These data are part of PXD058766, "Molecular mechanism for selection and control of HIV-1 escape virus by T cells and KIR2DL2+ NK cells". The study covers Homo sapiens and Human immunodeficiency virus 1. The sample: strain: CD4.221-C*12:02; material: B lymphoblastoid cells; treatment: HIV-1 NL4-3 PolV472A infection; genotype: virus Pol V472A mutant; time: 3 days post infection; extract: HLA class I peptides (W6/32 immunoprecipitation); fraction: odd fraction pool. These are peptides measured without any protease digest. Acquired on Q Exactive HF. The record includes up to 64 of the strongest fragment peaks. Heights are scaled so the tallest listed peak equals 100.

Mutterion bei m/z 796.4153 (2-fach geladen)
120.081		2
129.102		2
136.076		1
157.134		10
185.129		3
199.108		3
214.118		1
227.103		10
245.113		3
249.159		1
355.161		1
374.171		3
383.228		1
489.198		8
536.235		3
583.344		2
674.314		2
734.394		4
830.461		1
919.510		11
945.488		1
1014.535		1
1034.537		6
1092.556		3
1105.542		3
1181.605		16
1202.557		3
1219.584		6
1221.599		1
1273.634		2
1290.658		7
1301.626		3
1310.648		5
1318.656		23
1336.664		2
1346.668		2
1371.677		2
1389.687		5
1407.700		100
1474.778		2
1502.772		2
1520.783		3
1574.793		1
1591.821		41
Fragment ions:
m/z 120.081: imm F
m/z 157.134: a(2)
m/z 185.129: b(2)
m/z 199.108: int. PE-CO
m/z 214.118: int. NV
m/z 227.103: int. PE
m/z 374.171: int. PEF
m/z 489.198: int. PEFD
m/z 674.314: int. PEFDGK
m/z 734.394: y(6)
m/z 919.510: y(8)
m/z 1014.535: b(9)
m/z 1034.537: y(9)
m/z 1181.605: y(10)
m/z 1310.648: y(11)
m/z 1389.687: y(12)-H2O
m/z 1407.700: y(12)
m/z 1474.778: a(13)
m/z 1502.772: b(13)
m/z 1520.783: y(13)
m/z 1591.821: prec
Peptide: ALPEFDGKRFQNVA - 99%
PTMs: none
Formula: C72H110N20O21
Theoretical neutral mass: 1590.8154 Da
Precursor error: +0.4 ppm
Share of listed intensity explained: 77%
Backbone bonds with an ion: 9 of 13
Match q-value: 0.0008
Residues whose order the peaks leave open: G7-K8, F10-V13